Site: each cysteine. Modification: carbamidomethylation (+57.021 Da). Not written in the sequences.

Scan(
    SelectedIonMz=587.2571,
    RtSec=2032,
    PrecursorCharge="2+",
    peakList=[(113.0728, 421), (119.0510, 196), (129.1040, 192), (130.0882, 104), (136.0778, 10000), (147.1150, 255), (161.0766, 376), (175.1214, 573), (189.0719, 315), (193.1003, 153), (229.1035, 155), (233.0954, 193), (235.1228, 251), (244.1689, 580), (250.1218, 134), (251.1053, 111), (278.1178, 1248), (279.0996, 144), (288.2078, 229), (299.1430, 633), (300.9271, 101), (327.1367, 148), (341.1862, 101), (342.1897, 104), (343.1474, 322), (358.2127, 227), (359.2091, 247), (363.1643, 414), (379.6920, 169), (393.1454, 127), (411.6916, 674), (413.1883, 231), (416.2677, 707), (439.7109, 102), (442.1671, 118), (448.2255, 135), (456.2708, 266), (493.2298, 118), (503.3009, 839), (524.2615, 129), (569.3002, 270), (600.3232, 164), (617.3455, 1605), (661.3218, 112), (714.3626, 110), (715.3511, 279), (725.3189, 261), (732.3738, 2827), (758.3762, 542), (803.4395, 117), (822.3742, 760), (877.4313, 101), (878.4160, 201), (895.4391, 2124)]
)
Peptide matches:
1. GMYPHYM[+15.9949]MK, probability 0.55
2. GMYPHYMM[+15.9949]K, probability 0.45
Same sequence; the site is what is uncertain.
Protein: Glutamine--fructose-6-phosphate aminotransferase [isomerizing] (glmS, A0A2X0QFP9) | Measured neutral mass: 1172.500 Da
Marked peaks for the first candidate:
129.1040: y1-H2O
130.0882: y1-NH3
136.0778: immonium Y
147.1150: y1
161.0766: a2
189.0719: b2
235.1228: internal PH
363.1643: y5++
379.6920: y6-CH4SO++
411.6916: y6++
524.2615: y4-CH4SO
661.3218: y5-CH4SO
725.3189: y5
758.3762: y6-CH4SO
822.3742: y6

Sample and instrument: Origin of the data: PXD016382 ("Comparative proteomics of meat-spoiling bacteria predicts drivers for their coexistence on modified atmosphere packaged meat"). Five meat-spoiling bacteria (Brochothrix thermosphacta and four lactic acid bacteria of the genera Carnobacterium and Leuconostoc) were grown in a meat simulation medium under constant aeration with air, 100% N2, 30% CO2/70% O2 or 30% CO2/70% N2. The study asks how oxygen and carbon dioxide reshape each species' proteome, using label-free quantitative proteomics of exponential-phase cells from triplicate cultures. Sample details: material: bacterial cells; medium: meat simulation medium; time: exponential growth phase. Digestion: trypsin. Instrument = Q Exactive HF-X; fragmentation = HCD.